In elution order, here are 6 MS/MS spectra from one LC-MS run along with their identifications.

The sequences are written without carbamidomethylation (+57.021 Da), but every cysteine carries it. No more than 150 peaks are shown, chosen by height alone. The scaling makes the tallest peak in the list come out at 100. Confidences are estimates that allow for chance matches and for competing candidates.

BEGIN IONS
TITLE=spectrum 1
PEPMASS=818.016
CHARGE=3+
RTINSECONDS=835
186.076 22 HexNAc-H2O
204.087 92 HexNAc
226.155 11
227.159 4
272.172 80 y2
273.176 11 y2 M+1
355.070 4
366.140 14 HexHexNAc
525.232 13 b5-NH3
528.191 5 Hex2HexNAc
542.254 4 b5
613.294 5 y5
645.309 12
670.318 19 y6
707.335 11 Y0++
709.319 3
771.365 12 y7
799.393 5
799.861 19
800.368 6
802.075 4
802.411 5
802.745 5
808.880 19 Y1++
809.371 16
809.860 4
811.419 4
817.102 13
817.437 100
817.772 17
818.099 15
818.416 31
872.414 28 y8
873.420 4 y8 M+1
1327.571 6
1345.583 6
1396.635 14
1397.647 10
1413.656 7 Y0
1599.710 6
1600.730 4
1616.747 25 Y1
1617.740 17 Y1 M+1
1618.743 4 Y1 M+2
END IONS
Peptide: QAENVTTGPEDPR with an N-glycan of about 1038 Da, composition not settled (90%)

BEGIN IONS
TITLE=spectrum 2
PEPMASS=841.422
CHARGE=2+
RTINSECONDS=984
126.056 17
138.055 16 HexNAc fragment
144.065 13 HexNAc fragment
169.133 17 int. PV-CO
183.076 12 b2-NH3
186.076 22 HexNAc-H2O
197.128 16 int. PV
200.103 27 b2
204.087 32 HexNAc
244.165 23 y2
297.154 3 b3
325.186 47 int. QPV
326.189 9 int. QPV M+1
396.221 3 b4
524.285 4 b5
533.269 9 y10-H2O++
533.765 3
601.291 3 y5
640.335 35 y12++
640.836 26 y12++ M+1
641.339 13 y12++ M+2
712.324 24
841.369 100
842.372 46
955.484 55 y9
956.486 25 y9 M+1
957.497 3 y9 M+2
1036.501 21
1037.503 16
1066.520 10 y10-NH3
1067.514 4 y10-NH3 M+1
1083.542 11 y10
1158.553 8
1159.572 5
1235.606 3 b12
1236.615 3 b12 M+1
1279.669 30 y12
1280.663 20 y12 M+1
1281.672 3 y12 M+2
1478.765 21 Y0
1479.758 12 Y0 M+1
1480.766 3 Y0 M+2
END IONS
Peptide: AQPVQPS(O-HexNAc1)GIQNDPK (90%)
PTMs: O-linked sugar of composition HexNAc1 on S7; Theoretical neutral mass: 1680.8319 Da; Source protein: EF-hand domain-containing protein (NEZAVI_LOCUS2724, A0A9P0EBB8)

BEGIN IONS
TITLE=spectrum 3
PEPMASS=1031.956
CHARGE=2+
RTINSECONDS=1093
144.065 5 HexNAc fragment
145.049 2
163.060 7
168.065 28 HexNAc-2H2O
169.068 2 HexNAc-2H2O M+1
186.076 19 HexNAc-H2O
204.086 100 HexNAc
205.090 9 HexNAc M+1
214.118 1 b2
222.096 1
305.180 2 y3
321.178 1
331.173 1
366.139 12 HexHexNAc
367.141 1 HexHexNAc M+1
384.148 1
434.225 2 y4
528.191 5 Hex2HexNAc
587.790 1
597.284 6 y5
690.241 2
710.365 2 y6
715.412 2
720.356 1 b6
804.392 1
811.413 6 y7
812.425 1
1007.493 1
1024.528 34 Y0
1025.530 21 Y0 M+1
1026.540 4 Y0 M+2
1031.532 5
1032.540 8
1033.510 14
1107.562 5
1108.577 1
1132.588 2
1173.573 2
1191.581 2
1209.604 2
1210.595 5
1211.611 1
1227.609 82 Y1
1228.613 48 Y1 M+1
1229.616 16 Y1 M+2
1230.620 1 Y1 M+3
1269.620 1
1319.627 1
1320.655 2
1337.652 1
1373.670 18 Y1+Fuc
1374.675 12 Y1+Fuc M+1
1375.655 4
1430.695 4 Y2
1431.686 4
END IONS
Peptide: N(HexNAc2Hex3Fuc1)VTLYETGK (90%)
PTMs: an N-glycan of composition HexNAc2Hex3Fuc1 on N1; Theoretical neutral mass: 2061.8988 Da; Source protein: Lysosome-associated membrane glycoprotein 5 (NEZAVI_LOCUS2588, A0A9P0E7M0)

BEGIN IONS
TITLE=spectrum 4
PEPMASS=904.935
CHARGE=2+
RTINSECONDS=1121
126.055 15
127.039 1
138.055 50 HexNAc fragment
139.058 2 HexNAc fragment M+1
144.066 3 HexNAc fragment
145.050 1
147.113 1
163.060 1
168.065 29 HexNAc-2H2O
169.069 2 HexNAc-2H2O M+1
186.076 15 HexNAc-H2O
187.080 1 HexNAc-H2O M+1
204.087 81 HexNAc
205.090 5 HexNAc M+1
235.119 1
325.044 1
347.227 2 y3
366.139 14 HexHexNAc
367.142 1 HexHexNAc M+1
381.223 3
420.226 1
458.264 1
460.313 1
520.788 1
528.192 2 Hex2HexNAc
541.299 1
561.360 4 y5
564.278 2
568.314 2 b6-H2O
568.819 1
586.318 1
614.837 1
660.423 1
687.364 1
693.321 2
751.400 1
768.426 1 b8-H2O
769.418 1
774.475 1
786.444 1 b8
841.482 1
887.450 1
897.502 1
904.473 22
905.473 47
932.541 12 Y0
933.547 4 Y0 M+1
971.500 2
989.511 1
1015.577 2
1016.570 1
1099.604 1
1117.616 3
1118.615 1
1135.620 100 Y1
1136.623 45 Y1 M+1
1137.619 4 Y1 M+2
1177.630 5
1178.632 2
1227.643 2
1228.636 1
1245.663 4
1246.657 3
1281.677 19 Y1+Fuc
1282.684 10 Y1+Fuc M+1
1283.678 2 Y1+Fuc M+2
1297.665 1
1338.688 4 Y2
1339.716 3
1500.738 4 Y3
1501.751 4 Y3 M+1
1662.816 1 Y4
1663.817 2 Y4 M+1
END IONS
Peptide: GTN(HexNAc2Hex2Fuc1)VTLTVK (90%)
PTMs: an N-glycan of composition HexNAc2Hex2Fuc1 on N3; Theoretical neutral mass: 1807.8561 Da; Source protein: MD-2-related lipid-recognition domain-containing protein (NEZAVI_LOCUS4454, A0A9P0H4J3)

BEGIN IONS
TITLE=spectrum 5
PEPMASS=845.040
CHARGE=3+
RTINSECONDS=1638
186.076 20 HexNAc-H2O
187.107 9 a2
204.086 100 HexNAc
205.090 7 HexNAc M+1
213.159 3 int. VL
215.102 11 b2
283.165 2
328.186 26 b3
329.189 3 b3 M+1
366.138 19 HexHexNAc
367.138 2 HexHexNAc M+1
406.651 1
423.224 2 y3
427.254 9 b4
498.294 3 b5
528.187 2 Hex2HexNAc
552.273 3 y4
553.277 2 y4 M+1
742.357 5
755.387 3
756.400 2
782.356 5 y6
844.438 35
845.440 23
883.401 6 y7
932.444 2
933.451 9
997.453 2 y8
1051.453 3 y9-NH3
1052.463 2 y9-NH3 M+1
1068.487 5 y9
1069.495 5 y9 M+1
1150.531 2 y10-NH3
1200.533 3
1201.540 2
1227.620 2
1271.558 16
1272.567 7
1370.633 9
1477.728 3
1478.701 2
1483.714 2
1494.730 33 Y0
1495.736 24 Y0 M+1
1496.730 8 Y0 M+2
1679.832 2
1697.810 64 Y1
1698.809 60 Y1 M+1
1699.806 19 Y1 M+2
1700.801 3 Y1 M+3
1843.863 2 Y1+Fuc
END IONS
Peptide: DVLVAN(HexNAc2Hex3Fuc1)TTEEEFK (90%)
PTMs: an N-glycan of composition HexNAc2Hex3Fuc1 on N6; Theoretical neutral mass: 2532.1001 Da; Source protein: Saposin (NEZAVI_LOCUS13786, A0A9P0HP79)

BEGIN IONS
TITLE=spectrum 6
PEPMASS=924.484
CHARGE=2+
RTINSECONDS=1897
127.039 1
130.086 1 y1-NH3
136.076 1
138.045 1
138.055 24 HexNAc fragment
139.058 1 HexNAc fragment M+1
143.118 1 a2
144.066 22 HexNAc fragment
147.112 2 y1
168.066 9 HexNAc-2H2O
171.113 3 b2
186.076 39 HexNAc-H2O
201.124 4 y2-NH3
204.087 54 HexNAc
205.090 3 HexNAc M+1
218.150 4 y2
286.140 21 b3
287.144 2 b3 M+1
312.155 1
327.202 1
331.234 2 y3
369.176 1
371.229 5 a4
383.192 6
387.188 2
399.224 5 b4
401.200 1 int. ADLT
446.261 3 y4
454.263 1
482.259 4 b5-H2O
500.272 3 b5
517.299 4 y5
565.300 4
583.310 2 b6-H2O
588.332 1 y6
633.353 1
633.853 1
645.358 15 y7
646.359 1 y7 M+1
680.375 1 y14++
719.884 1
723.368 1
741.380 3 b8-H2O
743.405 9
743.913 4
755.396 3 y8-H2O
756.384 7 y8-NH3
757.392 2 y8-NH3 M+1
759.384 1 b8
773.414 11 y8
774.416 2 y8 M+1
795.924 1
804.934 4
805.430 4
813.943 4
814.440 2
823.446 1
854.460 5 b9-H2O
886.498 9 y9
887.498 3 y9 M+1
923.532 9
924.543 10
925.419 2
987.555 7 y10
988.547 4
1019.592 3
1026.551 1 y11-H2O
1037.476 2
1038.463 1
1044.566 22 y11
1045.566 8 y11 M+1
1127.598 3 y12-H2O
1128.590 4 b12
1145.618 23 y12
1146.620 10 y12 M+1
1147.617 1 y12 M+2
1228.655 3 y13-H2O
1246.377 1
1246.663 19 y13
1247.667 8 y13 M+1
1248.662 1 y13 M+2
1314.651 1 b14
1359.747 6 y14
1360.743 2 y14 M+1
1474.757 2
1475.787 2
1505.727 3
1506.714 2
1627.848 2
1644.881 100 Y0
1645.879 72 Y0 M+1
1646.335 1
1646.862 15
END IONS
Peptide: VADLTTGTIQGAADLAK, carrying O-linked sugar of composition HexNAc1 (+203.079 Da) at an undetermined site (90%)

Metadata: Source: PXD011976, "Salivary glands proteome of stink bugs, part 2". Sample source (organism): Nezara viridula. Salivary gland proteomes of two phytophagous stink bugs, the invasive brown marmorated stink bug and the native southern green stink bug, were characterised by LC-MS/MS to compare salivary protein functions relevant to plant-insect interactions. This part of the dataset holds the southern green stink bug sample. Salivary glands from four mature females dissected, crushed and sonicated in extraction buffer; reduced, alkylated, cleaned up with a 2D Clean-Up Kit, digested in solution with trypsin; LC-MS/MS on Q Exactive Plus, positive ion mode. Experimental condition: material: salivary glands; sex and stage: mature female; extract: soluble protein extract, trypsin digest. Digest: trypsin. Acquisition instrument: Q Exactive Plus.